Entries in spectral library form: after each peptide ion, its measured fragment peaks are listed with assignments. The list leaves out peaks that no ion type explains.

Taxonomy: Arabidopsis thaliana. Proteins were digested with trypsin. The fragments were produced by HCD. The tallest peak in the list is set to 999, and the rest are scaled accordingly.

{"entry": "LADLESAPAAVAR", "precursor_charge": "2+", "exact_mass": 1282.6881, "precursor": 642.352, "msms": [[157.133,522,"a2+"],[175.119,105,"y1+"],[185.129,148,"b2+"],[217.082,120,"int ES"],[243.134,173,"int LE"],[300.155,631,"b3+"],[584.352,999,"y6+"],[655.388,195,"y7+"],[742.419,736,"y8+"],[871.456,476,"y9+"]]}
Conf.: secure, 99%

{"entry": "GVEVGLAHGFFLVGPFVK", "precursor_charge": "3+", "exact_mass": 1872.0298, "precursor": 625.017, "msms": [[110.072,157,"imm. H"],[120.081,443,"imm. F"],[127.087,24,"int GP-CO"],[129.102,999,"a2+"],[130.086,72,"y1-NH3+"],[143.118,21,"int GL-CO"],[147.113,110,"y1+"],[155.081,80,"int GP"],[157.097,445,"b2+"],[171.113,56,"int GL"],[195.088,56,"int HG"],[201.123,109,"int VE-CO"],[209.105,45,"int AH"],[211.108,54,"int VE-H2O"],[217.134,81,"int PF-CO"],[229.118,22,"int VE"],[245.128,62,"int PF"],[246.181,100,"y2+"],[286.140,189,"b3+"],[302.150,122,"int GPF"],[352.165,21,"int GFF"],[401.219,60,"int VGPF"],[472.292,21,"y4-H2O+"],[490.299,103,"y4+"],[547.324,258,"y5+"],[646.400,118,"y6+"],[759.488,22,"y7+"],[906.539,21,"y8+"],[1110.642,59,"y10+"]]}
Conf.: secure, 99%

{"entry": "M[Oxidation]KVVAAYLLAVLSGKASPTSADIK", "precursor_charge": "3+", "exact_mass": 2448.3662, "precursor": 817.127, "msms": [[129.102,999,"y1-H2O+"],[130.086,250,"y1-NH3+"],[136.076,502,"imm. Y"],[143.117,93,"int VA-CO"],[147.113,270,"y1+"],[171.113,246,"int VA"],[212.139,623,"b2-CH4SO+"],[235.107,93,"int AY"],[242.149,120,"int VAA"],[260.196,623,"y2+"],[270.181,100,"int VVA"],[276.137,859,"b2+"],[306.144,115,"int AAY"],[311.208,324,"b3-CH4SO+"],[375.205,795,"b3+"],[419.229,124,"int AAYL"],[446.750,238,"b8++"],[472.201,240,"int PTSAD"],[474.276,224,"b4+"],[503.295,85,"b9++"],[503.794,86,"b9++ isotope"],[533.292,87,"y5+"],[538.812,126,"b10++"],[616.346,115,"b6+"],[731.394,313,"y7+"],[779.411,314,"b7+"],[889.467,267,"y9+"],[892.497,367,"b8+"],[1074.584,114,"y11+"],[1161.616,267,"y12+"],[1274.690,141,"y13+"]]}
Conf.: secure, 99%

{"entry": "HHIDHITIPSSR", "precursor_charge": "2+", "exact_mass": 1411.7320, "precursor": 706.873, "msms": [[110.072,999,"imm. H"],[158.093,61,"y1-NH3+"],[175.119,231,"y1+"],[247.131,109,"a2+"],[275.125,432,"b2+"],[366.177,136,"int HID"],[370.199,394,"b3-H2O+"],[446.237,367,"y4+"],[638.345,92,"y11++"],[660.368,285,"y6+"],[910.509,638,"y8+"],[1025.540,334,"y9+"],[1138.619,287,"y10+"]]}
Conf.: secure, 99%